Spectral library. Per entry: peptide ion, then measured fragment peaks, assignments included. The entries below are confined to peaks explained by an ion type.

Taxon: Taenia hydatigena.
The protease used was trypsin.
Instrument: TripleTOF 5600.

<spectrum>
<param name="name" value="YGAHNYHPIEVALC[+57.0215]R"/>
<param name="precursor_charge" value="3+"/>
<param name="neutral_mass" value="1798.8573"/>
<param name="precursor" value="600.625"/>
<peak_mz>110.073 136.078 175.119 183.150 211.142 221.092 252.108 318.123 340.187 422.176 448.236 519.272 526.207 543.232 552.231 618.337 706.297 729.381 747.383 815.359 843.347 860.464 957.516 1025.490 1053.493 1182.529 1352.650 1371.681 1508.739 1579.756 1636.801 1799.862</peak_mz>
<relInt>12 12 5 12 5 7 7 10 8 8 7 23 4 12 4 28 8 4 89 10 37 21 49 12 8 9 4 8 6 5 8 100</relInt>
<ion>"imm H" "imm Y" "y1" "PI-CO internal" "PI internal" "b2" "HN internal" "y2-NH3" "PIE internal" "b7²⁺" "y3" "y4" "b5-NH3" "b5" "HNYH internal" "y5" "b6" "y6-H2O" "y6" "a7" "b7" "y7" "y8" "a9" "b9" "b10" "b12" "y11" "y12" "y13" "y14" "p"</ion>
</spectrum>
Assignment confidence: almost certain, 99%

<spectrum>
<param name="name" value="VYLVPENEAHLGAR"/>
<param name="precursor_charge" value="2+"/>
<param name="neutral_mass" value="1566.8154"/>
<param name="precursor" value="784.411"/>
<peak_mz>110.074 136.075 235.144 263.140 303.182 341.149 376.225 416.263 434.230 447.300 470.189 475.289 541.230 553.315 624.346 653.355 678.283 867.457 997.480 1076.509 1093.542 1192.608 1305.679</peak_mz>
<relInt>7 13 55 100 9 7 74 11 5 6 6 14 7 13 10 5 14 7 9 13 37 9 11</relInt>
<ion>"imm H" "imm Y" "a2" "b2" "y3" "PEN internal" "b3" "y4" "y8²⁺" "a4" "PENE internal" "b4" "PENEA internal" "y5" "y6" "y12²⁺" "PENEAH internal" "y8" "b9-H2O" "y10-NH3" "y10" "y11" "y12"</ion>
</spectrum>
Assignment confidence: almost certain, 99%